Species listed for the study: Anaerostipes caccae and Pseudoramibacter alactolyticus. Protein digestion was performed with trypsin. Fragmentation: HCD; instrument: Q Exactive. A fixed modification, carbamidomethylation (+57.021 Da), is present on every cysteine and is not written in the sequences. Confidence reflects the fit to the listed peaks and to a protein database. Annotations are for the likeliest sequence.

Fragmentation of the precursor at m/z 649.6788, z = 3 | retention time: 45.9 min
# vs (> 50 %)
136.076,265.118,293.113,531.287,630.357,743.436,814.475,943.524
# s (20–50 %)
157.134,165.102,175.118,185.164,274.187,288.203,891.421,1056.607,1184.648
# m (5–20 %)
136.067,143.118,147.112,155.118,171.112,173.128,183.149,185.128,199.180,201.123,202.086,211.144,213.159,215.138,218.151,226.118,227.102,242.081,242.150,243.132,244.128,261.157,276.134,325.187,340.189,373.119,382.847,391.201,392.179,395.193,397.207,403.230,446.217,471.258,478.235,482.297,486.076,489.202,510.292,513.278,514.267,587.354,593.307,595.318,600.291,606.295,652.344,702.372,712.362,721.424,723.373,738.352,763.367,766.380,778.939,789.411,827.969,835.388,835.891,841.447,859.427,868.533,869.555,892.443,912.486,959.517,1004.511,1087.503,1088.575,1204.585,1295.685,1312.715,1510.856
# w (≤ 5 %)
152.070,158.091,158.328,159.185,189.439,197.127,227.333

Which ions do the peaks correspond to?
y1 +R = 175.12, y2 +V = 274.19, y3 +E = 403.23, y4 +Q = 531.29, y5 +V = 630.36, y6 +I = 743.44, y7 +A = 814.48, y8 +E = 943.52, y9 +I = 1056.61, y10 +Q = 1184.65, y11 +Q = 1312.72, y14 2+ +VDK = 827.97, b2 +YE = 293.11, b3 +V = 392.18, b6 +DKQ = 763.37, b7 +Q = 891.42, b7 2+ = 446.22, b8 +I = 1004.51, b10 +EA = 1204.59, y1-NH3 = 158.09, y4-H2O = 513.28, y4-NH3 = 514.27, y11-NH3 = 1295.69, b4-H2O = 489.20, a2 = 265.12, int. AI-CO = 157.13, int. AI = 185.13, int. IV-CO = 185.16, int. IV = 213.16, int. IE-CO = 215.14, int. QI = 242.15, int. IE = 243.13, int. DK = 244.13, int. VDKQ = 471.26, immonium Y = 136.08

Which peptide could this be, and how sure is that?
YEVDKQQIEAIVQEVR, very high

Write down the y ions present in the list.
y1, y2, y3, y4, y5, y6, y7, y8, y9, y10, y11 and y14.